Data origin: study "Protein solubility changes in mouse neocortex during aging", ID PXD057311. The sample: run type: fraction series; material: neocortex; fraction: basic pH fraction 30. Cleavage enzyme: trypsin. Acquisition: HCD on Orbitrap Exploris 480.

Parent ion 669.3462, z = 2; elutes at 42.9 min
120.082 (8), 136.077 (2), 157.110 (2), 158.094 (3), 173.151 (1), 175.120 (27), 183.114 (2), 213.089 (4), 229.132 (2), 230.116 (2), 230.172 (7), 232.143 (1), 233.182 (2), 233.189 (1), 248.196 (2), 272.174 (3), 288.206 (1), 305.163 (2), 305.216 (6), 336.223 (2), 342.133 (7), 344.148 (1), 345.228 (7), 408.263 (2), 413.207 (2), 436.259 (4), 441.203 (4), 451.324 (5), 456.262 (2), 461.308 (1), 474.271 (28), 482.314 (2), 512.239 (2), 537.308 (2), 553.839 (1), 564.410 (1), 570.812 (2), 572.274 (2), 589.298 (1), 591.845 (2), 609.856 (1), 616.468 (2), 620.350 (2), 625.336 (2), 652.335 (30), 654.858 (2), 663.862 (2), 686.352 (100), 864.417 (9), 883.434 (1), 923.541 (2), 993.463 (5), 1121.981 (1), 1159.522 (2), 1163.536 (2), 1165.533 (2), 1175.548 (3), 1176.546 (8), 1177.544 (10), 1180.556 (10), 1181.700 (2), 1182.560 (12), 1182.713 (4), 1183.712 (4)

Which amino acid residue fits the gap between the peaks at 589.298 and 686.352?
Measured gap 97.054 versus residue mass 97.053: a match to proline (P).

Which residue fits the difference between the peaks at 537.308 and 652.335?
The residue matching the gap of 115.027 is aspartate (D), residue mass 115.027.

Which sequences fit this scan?
(tmtpro)-MTDPDEVAR (0.99)

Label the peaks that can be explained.
686.352 → y(6)
652.335 → b(3)
474.271 → y(4)
175.120 → y(1)
864.417 → b(5)
342.133 → internal PDE
345.228 → y(3)
305.216 → intact tag
993.463 → b(6)
436.259 → b(1)
441.203 → internal PDEV
213.089 → internal DP
158.094 → y(1)-NH3
229.132 → y(2)-NH3
408.263 → a(1)
537.308 → b(2)
157.110 → y(1)-H2O
512.239 → internal PDEVA
572.274 → y(5)-NH3
456.262 → y(4)-H2O
589.298 → y(5)
344.148 → internal DEV

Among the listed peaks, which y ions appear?
y1, y3, y4, y5 and y6.

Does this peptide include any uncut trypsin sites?
No, none.

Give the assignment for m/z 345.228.
The ion at m/z 345.228 is y(3), corresponding to the last 3 residues (VAR), charge 1+.